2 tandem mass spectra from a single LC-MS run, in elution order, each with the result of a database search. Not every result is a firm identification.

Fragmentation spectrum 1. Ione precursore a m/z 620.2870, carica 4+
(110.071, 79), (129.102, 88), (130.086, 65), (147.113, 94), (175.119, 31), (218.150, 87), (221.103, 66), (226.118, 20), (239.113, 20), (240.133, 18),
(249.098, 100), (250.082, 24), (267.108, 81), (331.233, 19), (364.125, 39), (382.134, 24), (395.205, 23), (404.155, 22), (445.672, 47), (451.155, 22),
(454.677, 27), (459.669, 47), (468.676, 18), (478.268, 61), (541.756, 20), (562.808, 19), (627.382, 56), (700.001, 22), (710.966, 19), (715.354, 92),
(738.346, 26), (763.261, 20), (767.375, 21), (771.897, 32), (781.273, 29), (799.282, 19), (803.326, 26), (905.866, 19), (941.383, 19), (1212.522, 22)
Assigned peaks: 147.113: y(1), 218.150: y(2), 331.233: y(3), 627.382: y(6), 478.268: y(9)++, 715.354: y(14)++, 771.897: y(15)++, 267.108: b(2), 382.134: b(3), 799.282: b(8), 468.676: b(9)++, 129.102: y(1)-H2O, 130.086: y(1)-NH3, 249.098: b(2)-H2O, 364.125: b(3)-H2O, 451.155: b(4)-H2O, 781.273: b(8)-H2O, 459.669: b(9)-H2O++, 239.113: a(2), 226.118: PQ internal, 395.205: GSHI internal, 110.071: H immonium
Proposed sequence: EHDSGEGSHISGQSN[Deamidated]GRDPQALAK (fairly confident)
Chemical formula: C99H156N34O41
Precursor neutral mass: 2477.119 Da

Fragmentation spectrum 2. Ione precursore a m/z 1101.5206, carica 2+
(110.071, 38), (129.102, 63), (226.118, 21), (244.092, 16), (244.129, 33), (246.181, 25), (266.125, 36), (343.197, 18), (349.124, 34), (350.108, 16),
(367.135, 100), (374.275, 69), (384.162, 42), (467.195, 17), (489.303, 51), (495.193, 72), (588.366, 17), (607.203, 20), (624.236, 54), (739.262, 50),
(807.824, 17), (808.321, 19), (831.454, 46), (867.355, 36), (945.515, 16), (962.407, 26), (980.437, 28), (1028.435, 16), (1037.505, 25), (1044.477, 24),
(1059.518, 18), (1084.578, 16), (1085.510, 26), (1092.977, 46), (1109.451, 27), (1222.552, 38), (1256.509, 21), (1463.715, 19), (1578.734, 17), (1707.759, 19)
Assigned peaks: 246.181: y(2), 374.275: y(3), 489.303: y(4), 588.366: y(5), 831.454: y(7), 367.135: b(3), 495.193: b(4), 624.236: b(5), 739.262: b(6), 867.355: b(7), 980.437: b(8), 129.102: y(1)-H2O, 349.124: b(3)-H2O, 350.108: b(3)-NH3, 607.203: b(5)-NH3, 467.195: a(4), 244.092: NE internal, 244.129: DK internal, 266.125: HQ internal, 343.197: VDK internal, 110.071: H immonium
Proposed sequence: NN[Deamidated]HQEDKIEFDNEVDKVK (tentative) or N[Deamidated]NHQEDKIEFDNEVDKVK (tentative)
Positional isomers that this scan does not fully resolve.
Precursor neutral mass: 2201.027 Da

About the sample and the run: Material from Homo sapiens was analysed. Conditions of this sample: clinical group: histologically normal; time: adult; material: CD8+ T cells; extract: basic reversed-phase peptide fractionation; method: basic reversed-phase fractionation, LTQ Orbitrap Elite; fraction: 15. The proteins were cleaved with trypsin. MS/MS fragmentation: HCD.